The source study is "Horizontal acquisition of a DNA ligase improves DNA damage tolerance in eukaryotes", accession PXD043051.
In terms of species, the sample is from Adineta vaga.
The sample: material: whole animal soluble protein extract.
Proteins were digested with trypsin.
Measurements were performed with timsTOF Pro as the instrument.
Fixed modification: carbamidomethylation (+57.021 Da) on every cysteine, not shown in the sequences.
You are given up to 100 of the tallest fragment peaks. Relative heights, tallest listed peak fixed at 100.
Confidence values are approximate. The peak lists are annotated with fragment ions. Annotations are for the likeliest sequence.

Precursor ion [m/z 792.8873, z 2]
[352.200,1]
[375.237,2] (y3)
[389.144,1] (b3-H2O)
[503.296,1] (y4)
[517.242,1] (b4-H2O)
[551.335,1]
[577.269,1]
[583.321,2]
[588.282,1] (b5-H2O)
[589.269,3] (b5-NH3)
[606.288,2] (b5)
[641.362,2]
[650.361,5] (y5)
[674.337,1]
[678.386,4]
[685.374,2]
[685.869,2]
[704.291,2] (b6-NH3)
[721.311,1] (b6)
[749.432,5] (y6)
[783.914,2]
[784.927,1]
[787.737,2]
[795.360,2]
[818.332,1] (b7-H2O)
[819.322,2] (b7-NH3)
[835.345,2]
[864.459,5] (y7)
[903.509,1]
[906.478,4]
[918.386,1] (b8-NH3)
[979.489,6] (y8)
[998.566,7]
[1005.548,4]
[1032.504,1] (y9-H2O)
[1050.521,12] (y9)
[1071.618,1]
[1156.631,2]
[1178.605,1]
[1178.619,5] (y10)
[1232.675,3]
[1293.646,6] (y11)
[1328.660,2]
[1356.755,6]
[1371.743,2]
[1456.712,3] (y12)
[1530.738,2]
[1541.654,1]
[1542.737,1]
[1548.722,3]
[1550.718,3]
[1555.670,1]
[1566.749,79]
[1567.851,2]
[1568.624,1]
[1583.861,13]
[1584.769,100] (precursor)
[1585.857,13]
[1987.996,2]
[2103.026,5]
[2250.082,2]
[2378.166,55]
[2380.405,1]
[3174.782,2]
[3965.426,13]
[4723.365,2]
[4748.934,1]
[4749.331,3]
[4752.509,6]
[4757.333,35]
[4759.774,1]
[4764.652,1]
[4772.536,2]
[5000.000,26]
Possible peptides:
* QYDKADDVFQLSR (prob. 0.90)
PTMs: none
Bonds covered: 10 of 12
Neutral mass: 1583.760 Da